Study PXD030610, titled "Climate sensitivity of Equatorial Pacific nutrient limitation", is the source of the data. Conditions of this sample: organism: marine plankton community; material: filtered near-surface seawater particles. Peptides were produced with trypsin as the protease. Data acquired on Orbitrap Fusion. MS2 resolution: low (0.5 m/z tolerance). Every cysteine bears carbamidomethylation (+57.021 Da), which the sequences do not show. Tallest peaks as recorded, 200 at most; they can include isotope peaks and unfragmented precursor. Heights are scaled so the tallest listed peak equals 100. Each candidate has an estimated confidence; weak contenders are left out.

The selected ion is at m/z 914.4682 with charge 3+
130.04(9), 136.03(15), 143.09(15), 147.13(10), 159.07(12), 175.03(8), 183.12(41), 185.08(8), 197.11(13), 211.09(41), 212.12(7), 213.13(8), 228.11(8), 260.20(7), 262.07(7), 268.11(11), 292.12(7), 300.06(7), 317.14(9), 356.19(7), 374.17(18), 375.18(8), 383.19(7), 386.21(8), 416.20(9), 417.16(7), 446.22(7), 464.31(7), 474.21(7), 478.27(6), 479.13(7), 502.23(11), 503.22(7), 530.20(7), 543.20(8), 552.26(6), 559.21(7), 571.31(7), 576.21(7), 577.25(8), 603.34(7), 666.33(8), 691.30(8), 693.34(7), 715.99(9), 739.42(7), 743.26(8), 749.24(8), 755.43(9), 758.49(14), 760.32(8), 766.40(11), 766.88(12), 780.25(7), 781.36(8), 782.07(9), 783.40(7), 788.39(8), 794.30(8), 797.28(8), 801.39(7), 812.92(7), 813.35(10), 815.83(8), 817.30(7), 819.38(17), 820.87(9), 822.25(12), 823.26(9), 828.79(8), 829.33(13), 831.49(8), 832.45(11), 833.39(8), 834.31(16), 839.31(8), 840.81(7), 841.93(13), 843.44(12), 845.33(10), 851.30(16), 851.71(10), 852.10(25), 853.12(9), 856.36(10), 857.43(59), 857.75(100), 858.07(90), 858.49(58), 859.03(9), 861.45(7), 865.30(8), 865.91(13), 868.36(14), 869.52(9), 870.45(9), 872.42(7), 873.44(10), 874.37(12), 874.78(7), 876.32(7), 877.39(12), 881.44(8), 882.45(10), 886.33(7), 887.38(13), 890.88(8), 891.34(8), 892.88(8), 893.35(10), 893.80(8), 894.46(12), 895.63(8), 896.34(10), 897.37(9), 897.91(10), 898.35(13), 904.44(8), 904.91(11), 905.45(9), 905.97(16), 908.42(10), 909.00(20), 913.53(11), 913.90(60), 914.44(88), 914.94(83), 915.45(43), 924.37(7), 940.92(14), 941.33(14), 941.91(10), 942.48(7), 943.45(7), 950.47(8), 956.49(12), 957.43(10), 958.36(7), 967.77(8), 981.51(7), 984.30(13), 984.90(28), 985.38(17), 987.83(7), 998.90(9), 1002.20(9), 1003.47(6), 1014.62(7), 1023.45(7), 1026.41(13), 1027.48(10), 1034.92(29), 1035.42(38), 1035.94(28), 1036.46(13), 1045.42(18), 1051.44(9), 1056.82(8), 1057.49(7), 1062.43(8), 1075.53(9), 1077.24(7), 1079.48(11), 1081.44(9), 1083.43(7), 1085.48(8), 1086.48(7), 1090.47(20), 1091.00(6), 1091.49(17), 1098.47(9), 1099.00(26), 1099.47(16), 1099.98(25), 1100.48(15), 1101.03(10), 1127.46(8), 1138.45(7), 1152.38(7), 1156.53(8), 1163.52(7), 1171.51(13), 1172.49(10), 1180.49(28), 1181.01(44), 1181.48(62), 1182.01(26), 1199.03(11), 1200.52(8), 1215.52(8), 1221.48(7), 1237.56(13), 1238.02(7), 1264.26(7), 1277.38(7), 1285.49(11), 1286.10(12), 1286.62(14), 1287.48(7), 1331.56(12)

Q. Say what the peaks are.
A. 147.13 y1; 260.20 y2; 317.14 y3; 464.31 y4; 577.25 y5; 691.30 y6; 819.38 y8; 956.49 y9; 1085.48 y10; 1156.53 y11; 693.34 y13^2+; 766.88 y14^2+; 897.91 y16^2+; 984.90 y18^2+; 1035.42 y19^2+; 1099.47 y20^2+; 1181.48 y21^2+; 1237.56 y22^2+; 1286.10 y23^2+; 857.75 y23^3+; 268.11 b3; 755.43 b7-H2O; 143.09 a2; 136.03 immonium Y; 1086.48 y10 isotope

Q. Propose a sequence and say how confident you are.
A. AVPIYQTSSYVFDNAEHGANLFGLK (0.90)

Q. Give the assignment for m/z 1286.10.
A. m/z 1286.10 is identified as y23^2+, representing the last 23 residues (PIYQTSSYVFDNAEHGANLFGLK), charge 2+.